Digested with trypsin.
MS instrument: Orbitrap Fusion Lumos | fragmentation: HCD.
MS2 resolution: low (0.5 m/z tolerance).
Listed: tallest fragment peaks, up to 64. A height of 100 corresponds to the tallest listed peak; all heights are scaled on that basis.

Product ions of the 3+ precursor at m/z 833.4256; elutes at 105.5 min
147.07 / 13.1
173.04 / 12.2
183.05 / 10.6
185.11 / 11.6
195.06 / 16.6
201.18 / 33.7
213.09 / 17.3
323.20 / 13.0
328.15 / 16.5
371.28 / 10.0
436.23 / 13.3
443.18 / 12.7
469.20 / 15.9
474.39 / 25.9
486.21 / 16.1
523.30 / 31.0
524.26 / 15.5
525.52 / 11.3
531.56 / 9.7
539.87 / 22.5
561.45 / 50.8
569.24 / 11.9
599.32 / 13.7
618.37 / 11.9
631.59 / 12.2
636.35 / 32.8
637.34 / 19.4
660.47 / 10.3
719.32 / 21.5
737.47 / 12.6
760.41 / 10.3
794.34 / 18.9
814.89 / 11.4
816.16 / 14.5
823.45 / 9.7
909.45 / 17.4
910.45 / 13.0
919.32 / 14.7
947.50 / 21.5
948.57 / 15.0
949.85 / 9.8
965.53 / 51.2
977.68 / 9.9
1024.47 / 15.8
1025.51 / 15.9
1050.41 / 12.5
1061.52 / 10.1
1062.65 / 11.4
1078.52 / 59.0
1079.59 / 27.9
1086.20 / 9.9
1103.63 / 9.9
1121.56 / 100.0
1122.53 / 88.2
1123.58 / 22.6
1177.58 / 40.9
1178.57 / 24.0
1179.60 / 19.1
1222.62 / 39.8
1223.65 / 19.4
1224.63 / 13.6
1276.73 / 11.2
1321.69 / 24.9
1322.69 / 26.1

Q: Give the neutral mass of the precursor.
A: Applying (m/z − 1.00728) × 3 yields 2497.255 Da.

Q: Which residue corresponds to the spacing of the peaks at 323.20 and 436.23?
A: Spacing 113.03 -> leucine or isoleucine (L/I), residue mass 113.08.

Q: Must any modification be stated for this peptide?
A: Yes, the peptide has N-ethylmaleimide on C8.

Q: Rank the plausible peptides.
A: GHQLSITC[+125.0477]LVVTPDDSAIFSAAK (secure)

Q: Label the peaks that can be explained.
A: y11 1121.56; y11 isotope 1122.53; b9 1078.52; b8 965.53; y11(2+) 561.45; b10 1177.58; y12 1222.62; y2-17 201.18; y6 or b6 636.35; y5 or b5 523.30; b9 isotope 1079.59; y13 1321.69; b10 isotope 1178.57; b9(2+) 539.87; b7-18 719.32; b8-18 947.50; y12 isotope 1223.65; y8 794.34; y9 909.45; b2 195.06; y10 1024.47; b8-18 isotope 948.57; b4 436.23; y1 147.07; b3 323.20; y9 isotope 910.45; b7 737.47; b6-18 or y6-18 618.37; b11 1276.73; b9-17 1061.52

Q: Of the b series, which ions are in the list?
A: b2, b3, b4, b7, b8, b9, b10 and b11.

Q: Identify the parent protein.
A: U3 small nucleolar RNA-interacting protein 2 (RRP9, O43818, Homo sapiens), residues 144 to 166.

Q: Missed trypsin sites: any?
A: None were missed.

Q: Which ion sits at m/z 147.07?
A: m/z 147.07 is labelled y1, which refers to the last residue (K), charge 1+.